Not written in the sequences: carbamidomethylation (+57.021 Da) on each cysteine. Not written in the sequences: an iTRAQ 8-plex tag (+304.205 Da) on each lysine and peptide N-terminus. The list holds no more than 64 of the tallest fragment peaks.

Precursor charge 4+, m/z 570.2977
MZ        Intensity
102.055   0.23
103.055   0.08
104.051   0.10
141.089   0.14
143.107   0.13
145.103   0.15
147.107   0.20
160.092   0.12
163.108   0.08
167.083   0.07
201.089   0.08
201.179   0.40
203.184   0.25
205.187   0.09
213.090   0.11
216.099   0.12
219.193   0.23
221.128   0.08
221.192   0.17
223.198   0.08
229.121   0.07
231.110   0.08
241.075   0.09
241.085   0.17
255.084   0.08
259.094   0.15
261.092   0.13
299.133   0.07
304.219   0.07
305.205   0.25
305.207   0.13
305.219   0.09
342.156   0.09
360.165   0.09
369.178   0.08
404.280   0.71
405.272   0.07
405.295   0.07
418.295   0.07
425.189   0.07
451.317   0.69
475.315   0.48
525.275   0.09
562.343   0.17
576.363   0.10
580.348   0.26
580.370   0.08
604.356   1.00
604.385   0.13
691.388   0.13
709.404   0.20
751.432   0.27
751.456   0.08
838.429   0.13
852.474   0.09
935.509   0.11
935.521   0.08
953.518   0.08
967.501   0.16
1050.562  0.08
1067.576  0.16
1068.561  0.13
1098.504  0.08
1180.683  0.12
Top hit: VAEFTTNLMEEEEK
ID confidence: 0.99
Mods: only the fixed ones
Bonds covered: 11 of 13
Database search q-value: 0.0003
Protein: Myosin-9 (Myh9, Q8VDD5)
Precursor neutral mass: 2277.162 Da
Residues the ladder does not order: L8-M9
Identified fragments: {"Imm-E": 102.06, "Imm-M": 104.05, "internal TN": 216.10, "internal EE": 259.09, "b1": 404.28, "y1": 451.32, "b2": 475.32, "y2-H2O": 562.34, "a3": 576.36, "y2": 580.37, "b3": 604.36, "y3-H2O": 691.39, "y3": 709.40, "b4": 751.43, "b5": 852.47, "b6-H2O": 935.51, "b6": 953.52, "y5": 967.50, "b7": 1067.58}

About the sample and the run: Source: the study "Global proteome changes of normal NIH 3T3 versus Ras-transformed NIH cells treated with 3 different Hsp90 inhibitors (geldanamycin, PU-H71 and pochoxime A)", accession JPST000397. The biological material was derived from Mus musculus. Sample conditions: material: cultured fibroblast cells; time: 24 h treatment; medium: DMEM with 10% fetal bovine serum; mixed in run: normal NIH-3T3 and Ras-transformed NIH-3T3 cells treated with vehicle (DMSO), geldanamycin, PU-H71 or pochoxime A. Peptides were generated by digestion with trypsin. Recorded on TripleTOF 5600.